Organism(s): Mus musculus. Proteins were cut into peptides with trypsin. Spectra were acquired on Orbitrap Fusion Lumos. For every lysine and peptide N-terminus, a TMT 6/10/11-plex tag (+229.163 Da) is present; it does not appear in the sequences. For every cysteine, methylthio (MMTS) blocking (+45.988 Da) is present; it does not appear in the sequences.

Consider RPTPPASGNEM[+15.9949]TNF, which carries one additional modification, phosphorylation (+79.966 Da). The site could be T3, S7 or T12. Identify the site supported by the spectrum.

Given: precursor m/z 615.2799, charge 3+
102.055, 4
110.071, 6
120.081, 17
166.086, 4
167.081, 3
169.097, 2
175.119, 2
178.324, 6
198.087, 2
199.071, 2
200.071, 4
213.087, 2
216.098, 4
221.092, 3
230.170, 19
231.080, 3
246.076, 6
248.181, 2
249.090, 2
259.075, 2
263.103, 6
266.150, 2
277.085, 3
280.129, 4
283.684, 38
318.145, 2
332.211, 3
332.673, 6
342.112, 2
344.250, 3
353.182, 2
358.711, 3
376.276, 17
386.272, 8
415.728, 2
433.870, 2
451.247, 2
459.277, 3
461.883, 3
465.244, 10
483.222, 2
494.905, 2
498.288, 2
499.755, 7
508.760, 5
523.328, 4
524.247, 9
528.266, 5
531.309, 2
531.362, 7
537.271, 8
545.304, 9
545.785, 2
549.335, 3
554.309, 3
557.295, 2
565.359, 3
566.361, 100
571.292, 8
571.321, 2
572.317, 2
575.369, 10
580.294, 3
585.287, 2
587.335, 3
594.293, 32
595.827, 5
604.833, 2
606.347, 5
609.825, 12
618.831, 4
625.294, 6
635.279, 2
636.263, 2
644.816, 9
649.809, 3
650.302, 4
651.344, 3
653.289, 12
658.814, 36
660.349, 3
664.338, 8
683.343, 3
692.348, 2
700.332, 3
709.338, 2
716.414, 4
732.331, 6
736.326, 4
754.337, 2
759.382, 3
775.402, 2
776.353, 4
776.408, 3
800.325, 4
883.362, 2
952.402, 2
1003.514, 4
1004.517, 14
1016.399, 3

Ion evidence (b3^2 at 332.673, b6^2 at 465.244 and b3 at 664.338) fits T3, not S7. Ion(s) b6^2 at 465.244, b9^2 at 594.293 and b10^2 at 658.814: match for T3, no match for T12. So it is T3: RPT[+79.9663]PPASGNEM[+15.9949]TNF.

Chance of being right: 99%
Interpreted peaks:
mz,ion
166.09,y1
280.13,y2
386.27,b1
664.34,b3
332.67,b3^2
465.24,b6^2
508.76,b7^2
537.27,b8^2
594.29,b9^2
658.81,b10^2
732.33,b11^2
263.10,y2-17
566.36,b3-98
283.68,b3-98^2
332.21,b4-98^2
499.76,b7-18^2
528.27,b8-18^2
545.30,b9-98^2
585.29,b9-18^2
609.83,b10-98^2
649.81,b10-18^2
650.30,b10-17^2
683.34,b11-98^2
169.10,PA internal
198.09,TN-18 internal
216.10,TN internal
231.08,M[+15.9949]T-18 internal
249.09,M[+15.9949]T internal
259.08,EM[+15.9949]-18 internal
266.15,PPA internal
277.09,EM[+15.9949] internal
353.18,PPAS internal
524.25,PPASGN internal
102.06,E immonium
120.08,F immonium
230.17,whole tag